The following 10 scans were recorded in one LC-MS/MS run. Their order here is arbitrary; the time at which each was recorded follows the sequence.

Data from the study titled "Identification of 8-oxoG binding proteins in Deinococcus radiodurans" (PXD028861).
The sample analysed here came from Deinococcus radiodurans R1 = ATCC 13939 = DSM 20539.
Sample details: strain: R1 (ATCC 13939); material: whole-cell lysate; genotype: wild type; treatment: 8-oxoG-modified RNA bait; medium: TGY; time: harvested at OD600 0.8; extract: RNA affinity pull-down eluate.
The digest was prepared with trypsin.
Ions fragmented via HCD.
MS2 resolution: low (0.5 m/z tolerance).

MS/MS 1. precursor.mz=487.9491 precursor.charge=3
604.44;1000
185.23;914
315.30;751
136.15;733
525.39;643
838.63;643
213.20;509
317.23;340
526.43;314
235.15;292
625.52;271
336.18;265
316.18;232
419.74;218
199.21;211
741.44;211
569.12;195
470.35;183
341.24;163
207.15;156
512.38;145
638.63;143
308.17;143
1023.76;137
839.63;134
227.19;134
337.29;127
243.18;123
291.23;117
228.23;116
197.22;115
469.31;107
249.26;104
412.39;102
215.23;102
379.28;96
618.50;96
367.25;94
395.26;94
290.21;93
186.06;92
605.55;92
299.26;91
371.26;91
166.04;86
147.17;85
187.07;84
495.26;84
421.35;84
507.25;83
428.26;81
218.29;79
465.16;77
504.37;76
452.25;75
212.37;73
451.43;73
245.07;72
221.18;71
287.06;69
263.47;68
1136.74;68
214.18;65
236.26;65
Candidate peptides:
#1 LVILNAPHPGAFGR - high
Matched peaks:
379.28 → y3
604.44 → y6
741.44 → y7
371.26 → y7++
838.63 → y8
419.74 → y8++
1023.76 → y10
512.38 → y10++
1136.74 → y11
569.12 → y11++
625.52 → y12++
213.20 → b2
215.23 → y2-NH3
185.23 → a2
507.25 → y5 or b10++
605.55 → y6 isotope
839.63 → y8 isotope
RT: 66.8 min

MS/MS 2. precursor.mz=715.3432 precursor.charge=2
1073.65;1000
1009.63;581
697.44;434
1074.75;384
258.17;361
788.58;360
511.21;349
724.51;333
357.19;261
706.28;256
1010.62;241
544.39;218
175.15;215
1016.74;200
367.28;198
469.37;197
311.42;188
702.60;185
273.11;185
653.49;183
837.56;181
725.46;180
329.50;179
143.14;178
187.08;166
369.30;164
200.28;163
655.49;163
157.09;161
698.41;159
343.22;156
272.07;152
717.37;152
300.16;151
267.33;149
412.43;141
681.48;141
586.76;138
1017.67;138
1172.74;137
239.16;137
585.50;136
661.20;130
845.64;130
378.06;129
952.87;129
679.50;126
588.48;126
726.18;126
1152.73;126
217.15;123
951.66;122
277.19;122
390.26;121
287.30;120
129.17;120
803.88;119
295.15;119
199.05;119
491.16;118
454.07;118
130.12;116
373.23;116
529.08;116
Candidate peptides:
#1 EGAVGDIATM(+15.99)FFR - high
Matched peaks:
175.15 → y1
469.37 → y3
717.37 → y5
788.58 → y6
1016.74 → y8
1073.65 → y9
1172.74 → y10
187.08 → b2
258.17 → b3
357.19 → b4
157.09 → y1-H2O
511.21 → b6-H2O
706.28 → precursor-H2O++
1017.67 → y8 isotope
1074.75 → y9 isotope
RT: 96.9 min

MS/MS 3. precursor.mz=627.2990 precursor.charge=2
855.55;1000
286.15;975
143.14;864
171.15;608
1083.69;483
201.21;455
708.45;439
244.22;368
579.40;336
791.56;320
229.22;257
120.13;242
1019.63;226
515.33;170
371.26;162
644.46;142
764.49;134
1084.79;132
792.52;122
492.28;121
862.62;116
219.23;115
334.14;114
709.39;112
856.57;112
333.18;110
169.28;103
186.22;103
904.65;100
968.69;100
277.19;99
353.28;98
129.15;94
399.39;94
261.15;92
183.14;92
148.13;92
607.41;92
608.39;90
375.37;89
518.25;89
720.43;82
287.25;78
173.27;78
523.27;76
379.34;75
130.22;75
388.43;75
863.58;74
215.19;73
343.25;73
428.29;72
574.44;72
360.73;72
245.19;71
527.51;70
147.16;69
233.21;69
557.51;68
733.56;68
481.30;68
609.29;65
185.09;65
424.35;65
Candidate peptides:
#1 AVDIFEGM(+15.99)MPK - fairly high
#2 AVDIFEGMM(+15.99)PK - very low
Same sequence; the site is what is uncertain.
Matched peaks for the leading candidate:
147.16 → y1
244.22 → y2
375.37 → y3
579.40 → y5
708.45 → y6
855.55 → y7
428.29 → y7++
968.69 → y8
1083.69 → y9
171.15 → b2
286.15 → b3
399.39 → b4
129.15 → y1-H2O
143.14 → a2
371.26 → a4
120.13 → F immonium
709.39 → y6 isotope
856.57 → y7 isotope
1084.79 → y9 isotope
RT: 71.7 min

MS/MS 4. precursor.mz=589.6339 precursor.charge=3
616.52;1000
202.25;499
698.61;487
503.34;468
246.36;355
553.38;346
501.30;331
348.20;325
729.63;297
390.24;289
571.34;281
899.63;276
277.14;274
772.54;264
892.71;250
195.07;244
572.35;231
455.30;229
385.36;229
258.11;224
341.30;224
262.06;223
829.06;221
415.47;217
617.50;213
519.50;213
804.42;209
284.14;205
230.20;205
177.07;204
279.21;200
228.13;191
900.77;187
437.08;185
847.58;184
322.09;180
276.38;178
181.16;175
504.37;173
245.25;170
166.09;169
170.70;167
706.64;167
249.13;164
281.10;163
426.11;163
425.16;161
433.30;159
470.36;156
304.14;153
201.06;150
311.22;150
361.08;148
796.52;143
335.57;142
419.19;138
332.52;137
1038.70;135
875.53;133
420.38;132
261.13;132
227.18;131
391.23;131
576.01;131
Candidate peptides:
#1 M(+15.99)EAVLEDAYILINEK - high
Matched peaks:
390.24 → y3
503.34 → y4
616.52 → y5
729.63 → y6
892.71 → y7
277.14 → b2
348.20 → b3
804.42 → b7
249.13 → a2
875.53 → b8 or y7-NH3
504.37 → y4 isotope
617.50 → y5 isotope
RT: 105.4 min

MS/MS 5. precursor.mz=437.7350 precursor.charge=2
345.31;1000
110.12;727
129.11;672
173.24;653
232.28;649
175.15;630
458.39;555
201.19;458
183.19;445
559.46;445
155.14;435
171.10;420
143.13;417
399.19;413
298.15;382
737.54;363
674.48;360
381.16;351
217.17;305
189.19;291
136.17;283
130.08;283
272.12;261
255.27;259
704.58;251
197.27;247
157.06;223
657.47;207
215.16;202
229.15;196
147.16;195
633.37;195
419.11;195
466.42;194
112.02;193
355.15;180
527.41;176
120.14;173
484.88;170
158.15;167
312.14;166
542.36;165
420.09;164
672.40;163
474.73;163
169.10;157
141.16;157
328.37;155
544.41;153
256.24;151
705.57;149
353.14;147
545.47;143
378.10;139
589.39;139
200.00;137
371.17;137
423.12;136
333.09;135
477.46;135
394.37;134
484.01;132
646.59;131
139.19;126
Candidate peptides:
#1 EADTLIGR - high
Matched peaks:
175.15 → y1
232.28 → y2
345.31 → y3
458.39 → y4
559.46 → y5
674.48 → y6
201.19 → b2
215.16 → y2-NH3
657.47 → y6-NH3
183.19 → b2-H2O
298.15 → b3-H2O
399.19 → b4-H2O
173.24 → a2
RT: 35.6 min

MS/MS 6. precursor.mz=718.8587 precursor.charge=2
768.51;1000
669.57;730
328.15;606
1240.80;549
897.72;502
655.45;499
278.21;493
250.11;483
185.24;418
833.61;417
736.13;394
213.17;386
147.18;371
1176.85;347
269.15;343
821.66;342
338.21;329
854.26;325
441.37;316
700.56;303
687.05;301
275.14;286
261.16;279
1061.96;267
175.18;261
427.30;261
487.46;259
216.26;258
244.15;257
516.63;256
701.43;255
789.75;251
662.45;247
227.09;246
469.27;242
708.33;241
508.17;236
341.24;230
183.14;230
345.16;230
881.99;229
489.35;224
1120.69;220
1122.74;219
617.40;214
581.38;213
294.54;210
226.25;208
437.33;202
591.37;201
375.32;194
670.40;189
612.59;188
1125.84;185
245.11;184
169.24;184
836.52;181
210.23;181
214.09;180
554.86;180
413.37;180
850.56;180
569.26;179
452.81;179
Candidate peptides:
#1 VPDDLELM(+15.99)AVYR - high
Matched peaks:
175.18 → y1
338.21 → y2
437.33 → y3
508.17 → y4
655.45 → y5
768.51 → y6
897.72 → y7
1125.84 → y9
1240.80 → y10
427.30 → b4
169.24 → a2
669.57 → y11++ or b6
RT: 74.4 min

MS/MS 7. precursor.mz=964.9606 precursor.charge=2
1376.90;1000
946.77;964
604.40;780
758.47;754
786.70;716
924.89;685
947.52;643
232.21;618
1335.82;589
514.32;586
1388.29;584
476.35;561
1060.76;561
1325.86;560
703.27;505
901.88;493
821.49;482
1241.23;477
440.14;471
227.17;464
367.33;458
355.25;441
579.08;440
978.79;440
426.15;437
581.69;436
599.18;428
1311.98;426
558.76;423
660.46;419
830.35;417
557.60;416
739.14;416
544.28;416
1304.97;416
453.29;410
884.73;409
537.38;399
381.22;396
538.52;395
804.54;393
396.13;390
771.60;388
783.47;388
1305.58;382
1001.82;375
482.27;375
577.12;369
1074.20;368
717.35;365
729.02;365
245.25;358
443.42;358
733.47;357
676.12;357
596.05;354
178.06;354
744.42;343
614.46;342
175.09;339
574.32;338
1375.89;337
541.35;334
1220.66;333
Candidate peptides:
#1 GPEAAQAAM(+15.99)NAALIQEDGR - high
Matched peaks:
175.09 → y1
232.21 → y2
476.35 → y4
604.40 → y5
717.35 → y6
1375.89 → y13
355.25 → b4
537.38 → b6-NH3
RT: 58.4 min

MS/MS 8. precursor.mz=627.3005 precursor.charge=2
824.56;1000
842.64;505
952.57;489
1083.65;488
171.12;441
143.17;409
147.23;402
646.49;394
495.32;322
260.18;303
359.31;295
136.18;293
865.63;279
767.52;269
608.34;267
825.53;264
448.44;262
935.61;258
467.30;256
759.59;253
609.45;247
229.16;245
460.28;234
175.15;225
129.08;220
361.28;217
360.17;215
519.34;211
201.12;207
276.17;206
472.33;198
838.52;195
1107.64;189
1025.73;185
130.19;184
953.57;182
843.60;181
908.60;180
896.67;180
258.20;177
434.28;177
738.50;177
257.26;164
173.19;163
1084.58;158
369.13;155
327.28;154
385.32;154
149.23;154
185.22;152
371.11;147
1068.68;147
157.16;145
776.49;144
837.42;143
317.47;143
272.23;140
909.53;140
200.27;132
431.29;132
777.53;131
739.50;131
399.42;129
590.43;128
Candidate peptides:
#1 AVMQGTFASGER - high
Matched peaks:
175.15 → y1
361.28 → y3
448.44 → y4
519.34 → y5
767.52 → y7
824.56 → y8
952.57 → y9
1083.65 → y10
171.12 → b2
157.16 → y1-H2O
431.29 → y4-NH3
143.17 → a2
825.53 → y8 isotope
953.57 → y9 isotope
1084.58 → y10 isotope
RT: 42.3 min

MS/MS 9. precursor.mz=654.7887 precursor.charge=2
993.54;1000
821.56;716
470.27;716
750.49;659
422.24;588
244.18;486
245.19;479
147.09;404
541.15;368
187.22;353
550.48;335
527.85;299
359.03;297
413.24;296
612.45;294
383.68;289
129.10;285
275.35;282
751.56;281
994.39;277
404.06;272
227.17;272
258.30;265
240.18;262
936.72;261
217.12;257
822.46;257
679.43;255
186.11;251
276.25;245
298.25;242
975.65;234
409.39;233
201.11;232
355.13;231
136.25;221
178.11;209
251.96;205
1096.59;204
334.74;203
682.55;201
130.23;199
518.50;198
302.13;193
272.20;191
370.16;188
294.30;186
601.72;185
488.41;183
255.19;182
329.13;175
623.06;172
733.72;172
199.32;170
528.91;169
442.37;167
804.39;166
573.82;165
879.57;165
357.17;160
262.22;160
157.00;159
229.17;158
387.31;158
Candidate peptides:
#1 EDAGDAAEQFQK - high
Matched peaks:
147.09 → y1
275.35 → y2
422.24 → y3
550.48 → y4
679.43 → y5
750.49 → y6
821.56 → y7
936.72 → y8
993.54 → y9
488.41 → b5
258.30 → y2-NH3
227.17 → b2-H2O
298.25 → b3-H2O
355.13 → b4-H2O
470.27 → b5-H2O
541.15 → b6-H2O
612.45 → b7-H2O
217.12 → a2
751.56 → y6 isotope
822.46 → y7 isotope
994.39 → y9 isotope
RT: 40.5 min

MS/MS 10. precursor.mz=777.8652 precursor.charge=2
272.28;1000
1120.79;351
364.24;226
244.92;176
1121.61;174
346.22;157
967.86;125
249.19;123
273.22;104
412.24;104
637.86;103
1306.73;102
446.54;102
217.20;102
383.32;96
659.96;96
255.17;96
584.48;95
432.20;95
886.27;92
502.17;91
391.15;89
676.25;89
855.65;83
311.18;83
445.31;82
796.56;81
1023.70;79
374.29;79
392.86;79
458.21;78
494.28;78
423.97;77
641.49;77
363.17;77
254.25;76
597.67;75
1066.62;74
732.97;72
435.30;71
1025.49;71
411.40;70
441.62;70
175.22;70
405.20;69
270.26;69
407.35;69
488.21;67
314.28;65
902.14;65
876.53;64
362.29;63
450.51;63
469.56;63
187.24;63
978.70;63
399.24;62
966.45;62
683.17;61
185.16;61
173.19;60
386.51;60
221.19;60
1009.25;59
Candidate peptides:
#1 FTDAPFEAFAADPR - high
Matched peaks:
175.22 → y1
272.28 → y2
458.21 → y4
374.29 → y7++
876.53 → y8
1023.70 → y9
1120.79 → y10
1306.73 → y12
249.19 → b2
364.24 → b3
435.30 → b4
254.25 → y2-H2O
255.17 → y2-NH3
346.22 → b3-H2O
221.19 → a2
407.35 → a4
1121.61 → y10 isotope
RT: 87.5 min